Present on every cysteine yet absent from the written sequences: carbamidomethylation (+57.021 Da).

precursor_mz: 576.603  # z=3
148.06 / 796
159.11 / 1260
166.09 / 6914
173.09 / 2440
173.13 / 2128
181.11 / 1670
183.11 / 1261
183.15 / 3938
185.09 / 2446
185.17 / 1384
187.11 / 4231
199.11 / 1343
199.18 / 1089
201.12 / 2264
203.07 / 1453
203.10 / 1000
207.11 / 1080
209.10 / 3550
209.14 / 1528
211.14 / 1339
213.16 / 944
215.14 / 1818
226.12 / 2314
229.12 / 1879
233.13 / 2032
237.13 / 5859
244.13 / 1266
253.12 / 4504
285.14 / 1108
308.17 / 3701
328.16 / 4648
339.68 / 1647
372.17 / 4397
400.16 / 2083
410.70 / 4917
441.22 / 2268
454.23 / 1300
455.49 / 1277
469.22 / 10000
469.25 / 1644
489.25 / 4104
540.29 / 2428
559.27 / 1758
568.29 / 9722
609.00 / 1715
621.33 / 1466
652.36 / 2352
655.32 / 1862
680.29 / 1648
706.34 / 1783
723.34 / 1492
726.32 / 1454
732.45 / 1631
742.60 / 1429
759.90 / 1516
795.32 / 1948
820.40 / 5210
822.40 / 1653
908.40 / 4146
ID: LDKDSFSDPYAHVSF
P(correct): 99%
Other candidates: nothing close
Intensity explained: 46%
Backbone bonds with an ion: 8 of 14
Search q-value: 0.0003
Protein match: Myoferlin (Myof, Q69ZN7)
Organism: Mus musculus
Order not fixed by the main ion series: L1-D2, K3-S5, S7-D8, Y10-A11, H12-V13
Identified fragments:
ion	m/z
int(PYAH)	469.22
int(PYAHV)	568.29
y1	166.09
y7	820.40
y7²⁺	410.70
y2	253.12
int(YAH)	372.17
b8	908.40
y4	489.25
int(AHV)	308.17
a2	201.12
b2	229.12
int(PYAHVS)	655.32
b6	706.34
b5	559.27
y6	723.34
b4-H2O	454.23

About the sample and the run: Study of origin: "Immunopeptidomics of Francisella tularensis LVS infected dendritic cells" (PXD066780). Peptides analyzed as is, no protease digest. Instrument | Q Exactive.